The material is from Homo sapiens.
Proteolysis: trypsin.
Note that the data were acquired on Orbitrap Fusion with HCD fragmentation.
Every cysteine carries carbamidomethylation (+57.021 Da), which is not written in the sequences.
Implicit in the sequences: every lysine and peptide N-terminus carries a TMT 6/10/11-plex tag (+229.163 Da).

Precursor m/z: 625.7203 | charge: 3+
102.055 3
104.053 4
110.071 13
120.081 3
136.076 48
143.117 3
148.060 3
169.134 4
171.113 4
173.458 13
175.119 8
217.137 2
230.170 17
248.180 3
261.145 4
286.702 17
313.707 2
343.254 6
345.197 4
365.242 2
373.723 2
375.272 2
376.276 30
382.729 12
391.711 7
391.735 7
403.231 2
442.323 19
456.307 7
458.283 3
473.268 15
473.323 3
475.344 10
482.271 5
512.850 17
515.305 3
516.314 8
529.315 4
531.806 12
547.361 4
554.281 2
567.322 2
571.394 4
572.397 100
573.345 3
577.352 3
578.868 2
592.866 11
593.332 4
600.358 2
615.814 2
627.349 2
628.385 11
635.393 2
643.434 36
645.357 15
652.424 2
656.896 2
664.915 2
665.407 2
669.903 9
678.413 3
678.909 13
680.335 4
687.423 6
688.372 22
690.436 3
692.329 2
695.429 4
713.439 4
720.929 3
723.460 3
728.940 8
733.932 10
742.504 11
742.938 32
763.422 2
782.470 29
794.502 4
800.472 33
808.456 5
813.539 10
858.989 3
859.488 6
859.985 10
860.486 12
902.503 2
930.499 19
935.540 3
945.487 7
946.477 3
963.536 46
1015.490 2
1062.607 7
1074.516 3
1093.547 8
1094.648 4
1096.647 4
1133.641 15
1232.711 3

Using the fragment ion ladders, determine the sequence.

The precursor ion at m/z 625.7203 carries charge 3+, so its neutral mass is 1874.139 Da.

y ladder (C-terminus first), start = water + proton (19.018):
y1 376.276: +357.258 = K(+229.16)
y2 475.344: +99.068 = V
y3 572.397: +97.053 = P
y4 643.434: +71.037 = A
y5 742.504: +99.070 = V
y6 813.539: +71.035 = A
From the final y ion to the whole peptide (MH+): 1061.61 = an unresolved gap

The b series is read from the N-terminus and starts from a proton (1.007):
b1 343.254: +342.247 = L/I with the terminal +229.16
b2 442.323: +99.069 = V
b? 713.439: +271.116 = a gap, perhaps D + R
b? 800.472: +87.033 = S
b? 963.536: +163.064 = Y
b? 1062.607: +99.071 = V
b? 1133.641: +71.034 = A
b? 1232.711: +99.070 = V

These steps get as far as LV{271.116}SYVAVAPVK, leaving the gaps open. Any L could be I.

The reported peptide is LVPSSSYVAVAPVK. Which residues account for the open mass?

271.116 Da is PSS, whose residues add up to 271.117.
The peptide's calculated mass is 1874.128 Da.

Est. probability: 99%
Annotation: 136.076 -> imm(Y), 143.117 -> internal VA-CO, 171.113 -> internal VA, 230.170 -> intact tag, 286.702 -> y3^2, 313.707 -> y4-NH3^2, 343.254 -> b1, 376.276 -> y1, 442.323 -> b2, 475.344 -> y2, 572.397 -> y3, 573.345 -> y9-NH3^2, 643.434 -> y4, 695.429 -> b5-H2O, 713.439 -> b5, 742.504 -> y5, 800.472 -> b6, 813.539 -> y6, 935.540 -> a7, 963.536 -> b7, 1062.607 -> b8, 1133.641 -> b9, 1232.711 -> b10
Further peaks fit a co-eluting peptide: DIAAYIK/2 at m/z 626.39, with 458.283 -> b2, 529.315 -> b3, 600.358 -> b4, 652.424 -> y3, 723.460 -> y4, 763.422 -> b5, 794.502 -> y5